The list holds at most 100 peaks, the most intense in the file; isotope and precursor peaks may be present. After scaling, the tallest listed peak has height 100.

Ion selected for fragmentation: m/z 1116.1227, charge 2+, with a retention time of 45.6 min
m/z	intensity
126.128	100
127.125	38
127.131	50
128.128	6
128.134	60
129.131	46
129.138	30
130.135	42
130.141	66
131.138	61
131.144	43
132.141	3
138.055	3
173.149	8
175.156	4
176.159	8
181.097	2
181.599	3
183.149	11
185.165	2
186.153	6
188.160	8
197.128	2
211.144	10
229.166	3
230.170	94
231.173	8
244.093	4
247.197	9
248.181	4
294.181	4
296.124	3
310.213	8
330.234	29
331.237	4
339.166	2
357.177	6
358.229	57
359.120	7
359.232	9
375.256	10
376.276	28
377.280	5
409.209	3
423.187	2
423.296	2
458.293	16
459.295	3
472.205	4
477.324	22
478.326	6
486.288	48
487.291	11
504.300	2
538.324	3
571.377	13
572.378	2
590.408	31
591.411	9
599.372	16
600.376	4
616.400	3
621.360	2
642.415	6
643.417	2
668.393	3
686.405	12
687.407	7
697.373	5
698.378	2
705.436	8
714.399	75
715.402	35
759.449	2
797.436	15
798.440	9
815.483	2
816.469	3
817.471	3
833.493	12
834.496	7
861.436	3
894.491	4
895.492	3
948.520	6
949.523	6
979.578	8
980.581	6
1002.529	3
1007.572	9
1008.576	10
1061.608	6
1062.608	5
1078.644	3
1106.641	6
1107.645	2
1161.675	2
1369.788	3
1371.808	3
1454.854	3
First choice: [TMT6plex]-QQLDM[Oxidation]PLVLDQDLTK[TMT6plex], confident
Modifications: a TMT 6/10/11-plex tag on the N-terminus, oxidation on M5 and a TMT 6/10/11-plex tag on K15
Monoisotopic mass: 2230.2285 Da
Precursor error: +1.1 ppm
Backbone bonds with an ion: 12 of 14
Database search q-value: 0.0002
Ions assigned: y1 376.28, y2 477.32, y3 590.41, y4 705.44, y5 833.49, y6 948.52, y7 1061.61, b1 358.23, b2 486.29, b3 599.37, b4 714.40, b5 861.44, y5-18 815.48, y5-17 816.47, b4-17 697.37, b5-64 797.44, b6-64 894.49, b7-64 1007.57, b8-64 1106.64, a1 330.23, a2 458.29, a3 571.38, a4 686.41, int PL-28 183.15, int PL 211.14, int DQ 244.09, int PLV 310.21, int QLD 357.18, int DQD 359.12, int PLVL 423.30, int LDQD 472.21, int PLVLD 538.32, tag ion 230.17, tag reporter 126.13, tag reporter 127.13, tag reporter 127.13, tag reporter 128.13, tag reporter 128.13, tag reporter 129.13, tag reporter 129.14, tag reporter 130.14, tag reporter 130.14, tag reporter 131.14, tag reporter 131.14, tag reporter isotope 132.14, tag ion isotope 231.17, a1 isotope 331.24, b1 isotope 359.23, y1 isotope 377.28, a2 isotope 459.30, y2 isotope 478.33, b2 isotope 487.29, a3 isotope 572.38, y3 isotope 591.41, b3 isotope 600.38, a4 isotope 687.41, b4-17 isotope 698.38, b4 isotope 715.40, b5-64 isotope 798.44, y5-17 isotope 817.47, y5 isotope 834.50, b6-64 isotope 895.49, y6 isotope 949.52, b7-64 isotope 1008.58, y7 isotope 1062.61, b8-64 isotope 1107.65

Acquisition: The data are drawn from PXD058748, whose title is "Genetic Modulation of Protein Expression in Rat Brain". The sample originates from Rattus norvegicus. Sample details: material: whole brain. Peptides were generated by digestion with trypsin. Which instrument and fragmentation? Orbitrap Fusion and HCD.